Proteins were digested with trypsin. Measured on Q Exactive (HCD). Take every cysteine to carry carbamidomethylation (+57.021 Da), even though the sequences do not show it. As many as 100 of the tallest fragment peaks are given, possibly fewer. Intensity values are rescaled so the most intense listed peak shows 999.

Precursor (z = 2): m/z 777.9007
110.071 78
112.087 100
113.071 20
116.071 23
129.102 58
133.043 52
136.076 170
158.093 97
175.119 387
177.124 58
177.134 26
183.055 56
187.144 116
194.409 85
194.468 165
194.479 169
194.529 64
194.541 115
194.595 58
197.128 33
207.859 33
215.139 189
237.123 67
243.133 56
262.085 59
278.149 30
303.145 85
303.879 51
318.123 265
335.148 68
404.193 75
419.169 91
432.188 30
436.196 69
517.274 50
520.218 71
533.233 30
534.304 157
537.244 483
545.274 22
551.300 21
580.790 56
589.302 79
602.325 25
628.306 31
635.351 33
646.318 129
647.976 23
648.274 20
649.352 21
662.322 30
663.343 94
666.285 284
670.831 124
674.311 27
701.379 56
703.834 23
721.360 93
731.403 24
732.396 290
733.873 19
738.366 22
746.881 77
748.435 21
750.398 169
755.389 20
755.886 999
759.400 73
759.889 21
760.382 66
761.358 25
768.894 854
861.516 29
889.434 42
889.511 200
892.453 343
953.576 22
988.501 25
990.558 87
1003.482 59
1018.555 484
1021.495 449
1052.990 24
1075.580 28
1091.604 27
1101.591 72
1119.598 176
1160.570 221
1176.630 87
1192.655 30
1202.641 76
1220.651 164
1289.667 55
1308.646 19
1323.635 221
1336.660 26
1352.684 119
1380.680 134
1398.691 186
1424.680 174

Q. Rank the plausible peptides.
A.
- ITYRELLETTCR - secure

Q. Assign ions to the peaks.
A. 112.087 = Imm-R-NH3 | 133.043 = Imm-C(cam) | 136.076 = Imm-Y | 158.093 = y1-NH3 | 175.119 = y1 | 187.144 = a2 | 197.128 = b2-H2O | 215.139 = b2 | 243.133 = int EL | 262.085 = int TC | 318.123 = y2-NH3 | 335.148 = y2 | 419.169 = y3-NH3 | 436.196 = y3 | 517.274 = b4-NH3 | 520.218 = y4-NH3 | 534.304 = b4 | 537.244 = y4 | 551.300 = b9-H2O 2+ | 580.790 = y9-NH3 2+ | 589.302 = y9 2+ | 635.351 = a5 | 646.318 = b5-NH3 | 648.274 = y5-H2O | 662.322 = y10-NH3 2+ | 663.343 = b5 | 666.285 = y5 | 670.831 = y10 2+ | 721.360 = y11 2+ | 759.400 = b6-NH3 | 761.358 = y6-H2O | 768.894 = p-H2O 2+ | 861.516 = a7 | 889.511 = b7 | 892.453 = y7 | 990.558 = a8 | 1003.482 = y8-H2O | 1018.555 = b8 | 1021.495 = y8 | 1091.604 = a9 | 1101.591 = b9-H2O | 1119.598 = b9 | 1160.570 = y9-NH3 | 1192.655 = a10 | 1202.641 = b10-H2O | 1220.651 = b10 | 1323.635 = y10-NH3 | 1352.684 = a11 | 1380.680 = b11 | 1424.680 = y11-NH3

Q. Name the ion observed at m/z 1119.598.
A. What appears at m/z 1119.598 is b9, namely the first 9 residues (ITYRELLET), charge 1+.

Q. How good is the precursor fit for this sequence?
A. With a calculated m/z of 777.9009, the error comes to -0.2 ppm.

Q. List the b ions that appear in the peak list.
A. b2, b4, b5, b7, b8, b9, b10 and b11.

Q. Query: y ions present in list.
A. y1, y2, y3, y4, y5, y7, y8, y9, y10 and y11.